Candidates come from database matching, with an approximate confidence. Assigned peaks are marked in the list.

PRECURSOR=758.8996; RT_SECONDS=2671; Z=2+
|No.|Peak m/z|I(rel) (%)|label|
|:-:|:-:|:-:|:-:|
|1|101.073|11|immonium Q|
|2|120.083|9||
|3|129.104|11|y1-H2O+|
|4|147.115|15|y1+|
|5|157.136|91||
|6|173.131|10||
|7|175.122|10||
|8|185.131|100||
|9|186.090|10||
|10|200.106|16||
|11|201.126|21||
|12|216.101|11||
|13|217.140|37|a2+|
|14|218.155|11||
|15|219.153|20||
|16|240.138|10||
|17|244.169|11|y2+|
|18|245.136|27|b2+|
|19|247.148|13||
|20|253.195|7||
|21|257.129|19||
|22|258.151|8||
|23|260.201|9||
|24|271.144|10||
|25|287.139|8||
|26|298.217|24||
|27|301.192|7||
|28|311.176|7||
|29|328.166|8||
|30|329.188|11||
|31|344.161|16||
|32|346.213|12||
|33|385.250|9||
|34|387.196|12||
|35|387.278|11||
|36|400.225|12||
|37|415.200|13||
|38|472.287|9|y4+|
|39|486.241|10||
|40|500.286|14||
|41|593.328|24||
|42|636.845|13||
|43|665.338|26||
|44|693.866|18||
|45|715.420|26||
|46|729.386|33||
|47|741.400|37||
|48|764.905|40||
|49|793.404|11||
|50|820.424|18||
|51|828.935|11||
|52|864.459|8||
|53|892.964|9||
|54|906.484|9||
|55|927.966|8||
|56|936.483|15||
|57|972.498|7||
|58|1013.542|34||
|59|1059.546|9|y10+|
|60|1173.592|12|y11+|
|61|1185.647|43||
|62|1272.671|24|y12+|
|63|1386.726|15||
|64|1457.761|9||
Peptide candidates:
1. MIVNGDSTQVDLPK: 0.90
Modifications: none
Molecular formula: C64H109N17O23S
Share of listed intensity explained: 15%
Bonds covered: 6 of 13
Measured neutral mass: 1515.785 Da
Residues the ladder does not order: M1-I2, G5-V10, D11-L12

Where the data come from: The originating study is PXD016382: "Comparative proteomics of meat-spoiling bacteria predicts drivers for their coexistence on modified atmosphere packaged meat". Sample conditions: material: bacterial cells; medium: meat simulation medium; time: exponential growth phase. Proteins were subjected to digestion with trypsin. Fragmentation by HCD; spectra measured on Q Exactive HF-X.